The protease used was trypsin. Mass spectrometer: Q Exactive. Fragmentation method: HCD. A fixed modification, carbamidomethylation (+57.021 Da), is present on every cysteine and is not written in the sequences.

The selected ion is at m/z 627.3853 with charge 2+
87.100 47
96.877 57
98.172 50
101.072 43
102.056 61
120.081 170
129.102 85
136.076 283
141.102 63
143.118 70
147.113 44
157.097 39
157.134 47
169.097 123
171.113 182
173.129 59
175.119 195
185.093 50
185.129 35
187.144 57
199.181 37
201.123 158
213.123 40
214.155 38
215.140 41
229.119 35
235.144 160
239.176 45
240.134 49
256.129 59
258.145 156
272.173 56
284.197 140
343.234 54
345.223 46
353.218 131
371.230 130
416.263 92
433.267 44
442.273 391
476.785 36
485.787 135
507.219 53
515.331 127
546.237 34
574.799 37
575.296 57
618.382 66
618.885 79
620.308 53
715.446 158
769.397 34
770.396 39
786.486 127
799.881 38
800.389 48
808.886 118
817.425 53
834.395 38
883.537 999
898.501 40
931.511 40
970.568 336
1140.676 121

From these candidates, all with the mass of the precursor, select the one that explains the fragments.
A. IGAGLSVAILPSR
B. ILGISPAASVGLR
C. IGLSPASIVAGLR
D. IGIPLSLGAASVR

C. Ion types: b and y; matched: 3 for A, 6 for B, 14 for C and 6 for D.

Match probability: 99%
Fragment ions: 141.102 -> internal PA-CO, 143.118 -> a(2), 157.097 -> internal SP-CO, 169.097 -> internal PA, 171.113 -> b(2), 173.129 -> internal LS-CO, 175.119 -> y(1), 185.093 -> internal SP, 201.123 -> internal LS, 240.134 -> internal GLS-H2O, 256.129 -> internal SPA, 258.145 -> internal GLS, 284.197 -> b(3), 343.234 -> a(4), 345.223 -> y(3), 353.218 -> b(4)-H2O, 371.230 -> b(4), 416.263 -> y(4), 433.267 -> y(9)-H2O 2+, 442.273 -> y(9) 2+, 476.785 -> y(10)-H2O 2+, 485.787 -> y(10) 2+, 515.331 -> y(5), 618.382 -> parent-H2O 2+, 618.885 -> parent-H2O 2+ isotope, 715.446 -> y(7), 786.486 -> y(8), 883.537 -> y(9), 970.568 -> y(10), 1140.676 -> y(12)